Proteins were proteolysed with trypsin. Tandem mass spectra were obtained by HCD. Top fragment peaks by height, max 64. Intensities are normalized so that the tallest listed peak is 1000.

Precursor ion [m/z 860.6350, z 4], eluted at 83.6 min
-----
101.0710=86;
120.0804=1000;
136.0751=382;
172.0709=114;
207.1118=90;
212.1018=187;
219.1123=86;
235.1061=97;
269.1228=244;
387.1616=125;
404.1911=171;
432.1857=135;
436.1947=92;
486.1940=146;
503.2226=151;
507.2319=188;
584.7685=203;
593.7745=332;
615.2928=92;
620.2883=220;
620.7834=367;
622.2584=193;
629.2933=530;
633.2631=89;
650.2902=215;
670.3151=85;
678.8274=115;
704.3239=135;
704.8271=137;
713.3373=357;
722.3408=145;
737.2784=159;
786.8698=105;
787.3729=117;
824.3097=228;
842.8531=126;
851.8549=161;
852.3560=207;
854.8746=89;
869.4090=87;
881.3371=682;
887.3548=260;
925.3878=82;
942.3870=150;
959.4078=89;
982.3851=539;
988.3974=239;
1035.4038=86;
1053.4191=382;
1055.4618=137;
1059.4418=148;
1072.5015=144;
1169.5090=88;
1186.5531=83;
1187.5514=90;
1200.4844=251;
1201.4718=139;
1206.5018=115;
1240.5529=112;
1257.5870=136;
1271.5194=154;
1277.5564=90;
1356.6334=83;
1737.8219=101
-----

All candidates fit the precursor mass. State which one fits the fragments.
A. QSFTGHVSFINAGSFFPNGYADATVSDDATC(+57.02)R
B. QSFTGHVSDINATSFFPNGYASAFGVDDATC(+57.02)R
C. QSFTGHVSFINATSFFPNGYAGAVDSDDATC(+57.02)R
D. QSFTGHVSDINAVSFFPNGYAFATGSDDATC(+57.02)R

D: QSFTGHVSDINAVSFFPNGYAFATGSDDATC(+57.02)R.

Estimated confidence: 99%
Fragment ions: 436.1947: y3 | 507.2319: y4 | 622.2584: y5 | 737.2784: y6 | 824.3097: y7 | 881.3371: y8 | 982.3851: y9 | 1053.4191: y10 | 1200.4844: y11 | 1271.5194: y12 | 851.8549: y16++ | 925.3878: y17++ | 959.4078: b9 | 1072.5015: b10 | 1186.5531: b11 | 593.7745: b11++ | 1257.5870: b12 | 629.2933: b12++ | 1356.6334: b13 | 678.8274: b13++ | 722.3408: b14++ | 1737.8219: b16 | 869.4090: b16++ | 1035.4038: y10-H2O | 842.8531: y16-H2O++ | 503.2226: b5-H2O | 942.3870: b9-NH3 | 1169.5090: b11-NH3 | 584.7685: b11-H2O++ | 1240.5529: b12-NH3 | 620.2883: b12-H2O++ | 620.7834: b12-NH3++ | 670.3151: b13-NH3++ | 713.3373: b14-H2O++ | 786.8698: b15-H2O++ | 101.0710: a1 | 172.0709: internal NG | 207.1118: internal SF-CO | 212.1018: internal PN | 219.1123: internal AF | 235.1061: internal SF | 269.1228: internal PNG | 432.1857: internal PNGY | 650.2902: internal PNGYAF | 120.0804: immonium F | 136.0751: immonium Y | 787.3729: b15-H2O++ M+1 | 852.3560: y16++ M+1 | 1187.5514: b11 M+1